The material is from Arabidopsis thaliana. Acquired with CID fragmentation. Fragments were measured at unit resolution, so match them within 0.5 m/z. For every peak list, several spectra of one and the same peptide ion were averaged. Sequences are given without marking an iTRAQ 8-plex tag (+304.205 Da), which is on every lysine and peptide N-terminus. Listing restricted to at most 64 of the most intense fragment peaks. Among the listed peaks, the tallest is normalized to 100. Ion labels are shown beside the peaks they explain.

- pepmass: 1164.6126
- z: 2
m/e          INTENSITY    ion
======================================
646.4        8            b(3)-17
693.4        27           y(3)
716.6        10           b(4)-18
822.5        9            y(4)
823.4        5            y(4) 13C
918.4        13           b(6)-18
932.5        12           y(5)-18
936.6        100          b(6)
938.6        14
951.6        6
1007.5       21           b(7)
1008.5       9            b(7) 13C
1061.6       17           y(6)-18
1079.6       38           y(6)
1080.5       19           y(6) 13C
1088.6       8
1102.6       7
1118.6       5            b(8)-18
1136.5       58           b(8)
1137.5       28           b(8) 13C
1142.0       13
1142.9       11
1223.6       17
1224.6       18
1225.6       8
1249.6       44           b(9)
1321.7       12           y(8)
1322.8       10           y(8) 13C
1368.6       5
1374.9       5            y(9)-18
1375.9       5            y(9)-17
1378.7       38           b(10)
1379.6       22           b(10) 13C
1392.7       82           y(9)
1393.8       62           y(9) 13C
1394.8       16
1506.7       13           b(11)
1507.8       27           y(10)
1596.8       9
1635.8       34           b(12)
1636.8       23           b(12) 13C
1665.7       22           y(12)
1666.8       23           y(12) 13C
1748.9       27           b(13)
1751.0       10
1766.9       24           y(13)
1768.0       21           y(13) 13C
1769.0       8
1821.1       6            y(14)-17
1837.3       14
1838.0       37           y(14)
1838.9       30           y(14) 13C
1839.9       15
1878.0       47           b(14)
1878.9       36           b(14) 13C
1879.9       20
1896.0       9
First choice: WATASDAEIEQELEK (99%)
PTMs: only the fixed ones
Matched intensity: 83%
Backbone bonds with an ion: 13 of 14
Species: Arabidopsis thaliana